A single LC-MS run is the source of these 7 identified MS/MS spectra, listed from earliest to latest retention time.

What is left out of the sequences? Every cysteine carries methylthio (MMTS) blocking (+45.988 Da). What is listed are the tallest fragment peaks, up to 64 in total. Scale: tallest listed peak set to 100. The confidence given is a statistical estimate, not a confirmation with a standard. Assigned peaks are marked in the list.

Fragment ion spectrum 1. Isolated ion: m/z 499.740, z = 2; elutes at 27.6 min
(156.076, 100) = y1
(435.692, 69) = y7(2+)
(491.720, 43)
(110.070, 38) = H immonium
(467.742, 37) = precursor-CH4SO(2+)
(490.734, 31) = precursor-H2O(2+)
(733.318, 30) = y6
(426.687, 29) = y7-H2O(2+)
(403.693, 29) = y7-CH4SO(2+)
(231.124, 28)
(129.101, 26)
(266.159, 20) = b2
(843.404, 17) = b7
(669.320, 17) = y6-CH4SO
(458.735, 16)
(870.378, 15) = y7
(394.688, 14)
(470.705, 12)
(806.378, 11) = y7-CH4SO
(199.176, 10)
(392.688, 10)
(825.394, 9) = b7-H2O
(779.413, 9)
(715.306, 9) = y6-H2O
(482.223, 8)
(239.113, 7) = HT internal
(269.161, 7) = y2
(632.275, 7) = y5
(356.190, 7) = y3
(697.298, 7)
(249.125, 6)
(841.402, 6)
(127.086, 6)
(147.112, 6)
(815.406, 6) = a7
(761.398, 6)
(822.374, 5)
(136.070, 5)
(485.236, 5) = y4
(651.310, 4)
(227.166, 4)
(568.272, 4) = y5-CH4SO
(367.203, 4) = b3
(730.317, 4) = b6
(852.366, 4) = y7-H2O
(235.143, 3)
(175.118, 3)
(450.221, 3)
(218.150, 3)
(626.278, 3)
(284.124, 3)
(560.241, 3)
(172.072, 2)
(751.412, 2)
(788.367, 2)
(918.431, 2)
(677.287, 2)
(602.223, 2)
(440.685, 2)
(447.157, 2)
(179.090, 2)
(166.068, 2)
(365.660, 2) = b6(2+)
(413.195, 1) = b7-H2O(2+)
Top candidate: KHTM(+15.99)ESLH
Match probability: 0.99
Competing matches: none
Elemental formula: C41H67N13O14S; Share of listed intensity explained: 66%; Measured neutral mass: 997.465 Da; Order taken from the database: none

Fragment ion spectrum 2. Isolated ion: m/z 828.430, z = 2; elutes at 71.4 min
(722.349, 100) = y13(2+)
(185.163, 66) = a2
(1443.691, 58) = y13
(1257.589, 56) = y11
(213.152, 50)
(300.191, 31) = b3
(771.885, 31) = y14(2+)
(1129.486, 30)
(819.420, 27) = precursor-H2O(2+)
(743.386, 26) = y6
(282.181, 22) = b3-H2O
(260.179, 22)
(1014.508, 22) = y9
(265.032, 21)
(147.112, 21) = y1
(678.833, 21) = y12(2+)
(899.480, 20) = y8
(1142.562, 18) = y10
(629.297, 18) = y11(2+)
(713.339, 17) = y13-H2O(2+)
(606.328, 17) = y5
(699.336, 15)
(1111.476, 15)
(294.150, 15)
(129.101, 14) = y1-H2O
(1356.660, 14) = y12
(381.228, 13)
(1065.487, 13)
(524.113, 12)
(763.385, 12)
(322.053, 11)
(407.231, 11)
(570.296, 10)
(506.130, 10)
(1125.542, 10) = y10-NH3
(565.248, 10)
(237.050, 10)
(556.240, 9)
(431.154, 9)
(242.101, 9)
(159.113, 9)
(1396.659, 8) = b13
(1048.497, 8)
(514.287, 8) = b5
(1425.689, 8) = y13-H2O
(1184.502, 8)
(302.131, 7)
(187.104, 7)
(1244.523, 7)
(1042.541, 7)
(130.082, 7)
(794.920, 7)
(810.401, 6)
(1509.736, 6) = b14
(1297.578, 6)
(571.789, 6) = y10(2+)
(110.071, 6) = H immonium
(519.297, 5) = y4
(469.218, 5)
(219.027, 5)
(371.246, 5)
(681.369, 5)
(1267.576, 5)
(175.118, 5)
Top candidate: IVSVDQN(+0.98)GVHSMQLK
Match probability: 0.90
Competing matches: none
Elemental formula: C70H118N20O24S; Share of listed intensity explained: 61%; Measured neutral mass: 1654.845 Da; Order taken from the database: G8-V9, M12-Q13

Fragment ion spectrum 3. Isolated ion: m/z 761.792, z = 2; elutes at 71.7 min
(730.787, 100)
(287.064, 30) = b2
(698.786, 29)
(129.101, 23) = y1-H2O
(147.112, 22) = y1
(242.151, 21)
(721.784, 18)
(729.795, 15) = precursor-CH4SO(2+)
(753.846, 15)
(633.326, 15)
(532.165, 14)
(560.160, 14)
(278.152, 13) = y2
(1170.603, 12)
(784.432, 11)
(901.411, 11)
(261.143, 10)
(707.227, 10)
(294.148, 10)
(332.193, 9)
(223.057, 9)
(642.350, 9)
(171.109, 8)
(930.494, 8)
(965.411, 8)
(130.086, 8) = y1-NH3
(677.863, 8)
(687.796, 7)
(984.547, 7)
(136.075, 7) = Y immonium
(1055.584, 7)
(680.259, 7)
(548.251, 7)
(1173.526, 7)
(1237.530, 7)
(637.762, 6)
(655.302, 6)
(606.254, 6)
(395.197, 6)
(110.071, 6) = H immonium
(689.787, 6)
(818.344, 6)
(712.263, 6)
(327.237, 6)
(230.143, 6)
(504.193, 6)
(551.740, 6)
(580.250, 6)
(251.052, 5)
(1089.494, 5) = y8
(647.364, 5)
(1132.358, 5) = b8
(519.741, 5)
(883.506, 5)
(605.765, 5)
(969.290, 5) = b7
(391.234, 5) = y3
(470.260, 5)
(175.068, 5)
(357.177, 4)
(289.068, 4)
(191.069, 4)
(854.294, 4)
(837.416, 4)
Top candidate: CHM(+15.99)ENYEYLMK
Match probability: 0.99
Competing matches: none
Elemental formula: C64H95N15O20S4; Share of listed intensity explained: 22%; Protein: ShKT domain-containing protein (HPBE_LOCUS3711, A0A183FC18); Location: 42-52; Measured neutral mass: 1521.569 Da; Order taken from the database: C1-H2, E4-E7

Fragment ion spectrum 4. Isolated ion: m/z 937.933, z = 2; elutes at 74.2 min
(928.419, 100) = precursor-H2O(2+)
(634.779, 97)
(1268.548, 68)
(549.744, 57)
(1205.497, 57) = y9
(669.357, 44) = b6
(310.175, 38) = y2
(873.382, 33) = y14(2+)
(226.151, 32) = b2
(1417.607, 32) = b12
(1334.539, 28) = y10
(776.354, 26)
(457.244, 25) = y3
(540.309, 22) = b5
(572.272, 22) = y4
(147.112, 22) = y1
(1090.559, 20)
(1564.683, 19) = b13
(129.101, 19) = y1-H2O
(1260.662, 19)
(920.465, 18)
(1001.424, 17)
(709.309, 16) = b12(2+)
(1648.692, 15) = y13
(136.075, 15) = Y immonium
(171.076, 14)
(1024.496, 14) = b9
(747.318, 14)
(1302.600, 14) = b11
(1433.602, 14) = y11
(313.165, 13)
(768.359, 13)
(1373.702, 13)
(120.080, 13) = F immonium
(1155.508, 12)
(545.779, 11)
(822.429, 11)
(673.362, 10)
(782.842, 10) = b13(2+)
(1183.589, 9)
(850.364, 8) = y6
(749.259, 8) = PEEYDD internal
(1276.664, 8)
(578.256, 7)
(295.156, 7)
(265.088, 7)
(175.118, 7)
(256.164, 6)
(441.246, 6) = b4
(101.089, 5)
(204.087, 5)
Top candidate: KPSQVEPEEYDDFYK as its M+1 isotope
Match probability: 0.99
Competing matches: none
Elemental formula: C85H120N18O30; Share of listed intensity explained: 56%; Measured neutral mass: 1873.851 Da (M+1 peak); Order taken from the database: S3-Q4, P7-E9, Y10-D11

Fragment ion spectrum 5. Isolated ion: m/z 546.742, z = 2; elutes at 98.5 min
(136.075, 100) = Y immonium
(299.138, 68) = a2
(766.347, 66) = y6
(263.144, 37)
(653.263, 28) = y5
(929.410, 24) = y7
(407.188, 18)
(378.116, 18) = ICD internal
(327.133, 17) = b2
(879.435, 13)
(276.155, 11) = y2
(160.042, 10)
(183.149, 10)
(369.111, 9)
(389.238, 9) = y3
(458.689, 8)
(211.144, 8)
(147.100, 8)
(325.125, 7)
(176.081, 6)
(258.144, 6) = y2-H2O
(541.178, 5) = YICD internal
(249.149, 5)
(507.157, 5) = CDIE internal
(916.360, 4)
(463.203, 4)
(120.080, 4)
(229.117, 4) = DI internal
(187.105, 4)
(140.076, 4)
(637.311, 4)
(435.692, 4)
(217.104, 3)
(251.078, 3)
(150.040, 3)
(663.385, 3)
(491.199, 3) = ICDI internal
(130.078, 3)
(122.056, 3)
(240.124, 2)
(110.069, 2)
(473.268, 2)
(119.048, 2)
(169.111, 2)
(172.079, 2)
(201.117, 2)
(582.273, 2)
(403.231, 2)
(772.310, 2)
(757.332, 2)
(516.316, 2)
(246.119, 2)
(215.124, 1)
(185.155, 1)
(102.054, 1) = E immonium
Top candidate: YYICDIEK
Match probability: 0.98
Competing matches: none
Elemental formula: C49H73N9O15S2; Share of listed intensity explained: 63%; Protein: Venom allergen/ancylostoma secreted protein-like 7 isoform 3 (G4XWX6); Location: 79-86; Measured neutral mass: 1091.469 Da; Order taken from the database: C4-D5, E7-K8

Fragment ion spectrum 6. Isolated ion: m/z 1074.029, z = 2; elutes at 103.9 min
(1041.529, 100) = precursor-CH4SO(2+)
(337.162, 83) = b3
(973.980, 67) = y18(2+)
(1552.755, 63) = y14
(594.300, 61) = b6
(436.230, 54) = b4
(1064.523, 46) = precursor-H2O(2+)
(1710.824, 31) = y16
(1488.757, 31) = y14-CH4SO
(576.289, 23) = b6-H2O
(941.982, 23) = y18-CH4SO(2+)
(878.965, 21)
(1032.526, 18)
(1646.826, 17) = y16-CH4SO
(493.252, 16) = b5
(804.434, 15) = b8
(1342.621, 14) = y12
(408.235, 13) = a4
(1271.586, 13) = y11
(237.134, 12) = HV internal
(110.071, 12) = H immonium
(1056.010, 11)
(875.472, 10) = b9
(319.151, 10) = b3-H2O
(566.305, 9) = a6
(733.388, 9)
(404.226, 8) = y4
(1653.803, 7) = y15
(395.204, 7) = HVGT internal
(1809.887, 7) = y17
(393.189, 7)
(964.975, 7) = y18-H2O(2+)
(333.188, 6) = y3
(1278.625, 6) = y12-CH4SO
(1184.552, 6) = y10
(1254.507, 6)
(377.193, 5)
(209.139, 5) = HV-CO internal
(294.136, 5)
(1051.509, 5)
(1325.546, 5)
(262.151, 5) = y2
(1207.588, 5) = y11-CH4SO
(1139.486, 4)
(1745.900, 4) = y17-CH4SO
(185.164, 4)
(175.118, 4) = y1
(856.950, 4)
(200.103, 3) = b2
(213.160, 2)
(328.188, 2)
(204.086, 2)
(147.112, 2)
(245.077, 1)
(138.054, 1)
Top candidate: AQHVGTPIASFTQM(+15.99)AWAASR as its M+1 isotope
Match probability: 0.95
Competing matches: none
Elemental formula: C94H144N28O28S; Share of listed intensity explained: 88%; Measured neutral mass: 2146.043 Da (M+1 peak); Order taken from the database: A1-Q2, P7-I8, F11-W16

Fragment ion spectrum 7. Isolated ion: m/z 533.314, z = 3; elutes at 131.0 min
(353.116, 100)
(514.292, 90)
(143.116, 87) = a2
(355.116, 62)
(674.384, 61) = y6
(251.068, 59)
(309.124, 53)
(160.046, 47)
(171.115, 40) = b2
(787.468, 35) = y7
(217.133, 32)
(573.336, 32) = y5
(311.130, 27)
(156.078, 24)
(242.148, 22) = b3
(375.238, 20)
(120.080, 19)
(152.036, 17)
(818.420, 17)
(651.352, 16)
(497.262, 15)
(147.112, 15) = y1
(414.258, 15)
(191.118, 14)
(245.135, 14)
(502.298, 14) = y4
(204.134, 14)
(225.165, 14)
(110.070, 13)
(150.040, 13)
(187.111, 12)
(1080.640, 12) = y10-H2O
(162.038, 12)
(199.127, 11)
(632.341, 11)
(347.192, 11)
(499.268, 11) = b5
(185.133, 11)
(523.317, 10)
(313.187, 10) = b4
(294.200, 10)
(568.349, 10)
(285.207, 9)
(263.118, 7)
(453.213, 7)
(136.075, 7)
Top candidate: GIAAWPTLLTANQLK as its M+1 isotope
Match probability: 0.90
Competing matches: none
Elemental formula: C74H121N19O20; Share of listed intensity explained: 29%; Protein: SCP domain-containing protein (HPBE_LOCUS4590, A0A3P8APZ8); Location: 106-120; Measured neutral mass: 1596.920 Da (M+1 peak); Order taken from the database: G1-I2, P6-L8, N12-L14

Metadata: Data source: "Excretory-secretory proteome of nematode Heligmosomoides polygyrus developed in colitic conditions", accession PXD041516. Sample species: Heligmosomoides polygyrus bakeri. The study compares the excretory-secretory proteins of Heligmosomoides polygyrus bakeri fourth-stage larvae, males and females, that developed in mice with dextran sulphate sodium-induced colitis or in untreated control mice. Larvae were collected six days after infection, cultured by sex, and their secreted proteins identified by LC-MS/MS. L4 larvae collected 6 days post infection, cultured in vitro by sex; excretory-secretory proteins trypsin digested; LC-MS/MS on LTQ Orbitrap Elite (HCD); Mascot search against NCBInr Nematoda. Recorded for this sample: material: excretory-secretory products; time: L4 stage (6 days post infection). The proteins underwent trypsin digestion. The instrument in this experiment was LTQ Orbitrap Elite.